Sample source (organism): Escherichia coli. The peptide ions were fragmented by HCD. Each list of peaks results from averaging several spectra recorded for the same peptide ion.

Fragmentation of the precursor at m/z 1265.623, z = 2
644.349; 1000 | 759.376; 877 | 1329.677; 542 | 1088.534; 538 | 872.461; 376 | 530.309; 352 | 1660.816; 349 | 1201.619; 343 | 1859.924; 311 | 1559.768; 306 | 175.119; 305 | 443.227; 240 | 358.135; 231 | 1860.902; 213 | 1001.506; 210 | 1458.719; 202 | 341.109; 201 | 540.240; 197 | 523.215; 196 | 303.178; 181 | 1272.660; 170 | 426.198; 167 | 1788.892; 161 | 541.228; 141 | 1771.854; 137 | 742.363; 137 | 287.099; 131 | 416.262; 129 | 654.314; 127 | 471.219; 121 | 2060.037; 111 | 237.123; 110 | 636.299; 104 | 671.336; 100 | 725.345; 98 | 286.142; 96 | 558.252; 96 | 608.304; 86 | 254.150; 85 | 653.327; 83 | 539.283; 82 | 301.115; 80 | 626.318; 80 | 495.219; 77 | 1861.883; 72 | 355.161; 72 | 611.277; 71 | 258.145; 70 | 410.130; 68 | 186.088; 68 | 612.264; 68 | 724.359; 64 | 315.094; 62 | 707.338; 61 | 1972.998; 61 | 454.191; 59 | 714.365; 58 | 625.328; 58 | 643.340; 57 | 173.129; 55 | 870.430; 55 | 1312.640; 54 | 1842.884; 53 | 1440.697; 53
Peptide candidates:
* ANDGISLAQTTEGALSEIN[Deamidated]NNLQR (85%)
* ANDGISLAQTTEGALSEINN[Deamidated]NLQR (15%)
Mods: deamidation on N19
Formula: C103H172N32O42
Matched intensity: 77%
Order not shown by the fragments: A1-N2, A8-Q9, E12-G13
Matched peaks (top candidate):
* 175.119 = y(1)
* 186.088 = b(2)
* 258.145 = internal GIS
* 286.142 = internal DGI
* 287.099 = internal NDG
* 301.115 = b(3)
* 303.178 = y(2)
* 341.109 = b(4)-NH3
* 358.135 = b(4)
* 416.262 = y(3)
* 443.227 = a(5)
* 454.191 = b(5)-NH3
* 471.219 = b(5)
* 530.309 = y(4)
* 540.240 = b(6)-H2O
* 541.228 = b(6)-NH3
* 558.252 = b(6)
* 643.340 = a(7)
* 644.349 = y(5)
* 653.327 = b(7)-H2O
* 654.314 = b(7)-NH3
* 671.336 = b(7)
* 724.359 = b(8)-H2O
* 725.345 = b(8)-NH3
* 759.376 = y(6)
* 870.430 = b(9)
* 872.461 = y(7)
* 1001.506 = y(8)
* 1088.534 = y(9)
* 1201.619 = y(10)
* 1272.660 = y(11)
* 1440.697 = y(13)-H2O
* 1458.719 = y(13)
* 1559.768 = y(14)
* 1660.816 = y(15)
* 1842.884 = y(17)-NH3
* 1859.924 = y(17)
* 1860.902 = y(17)+i
* 1861.883 = y(17)+2i
* 1972.998 = y(18)
* 2060.037 = y(19)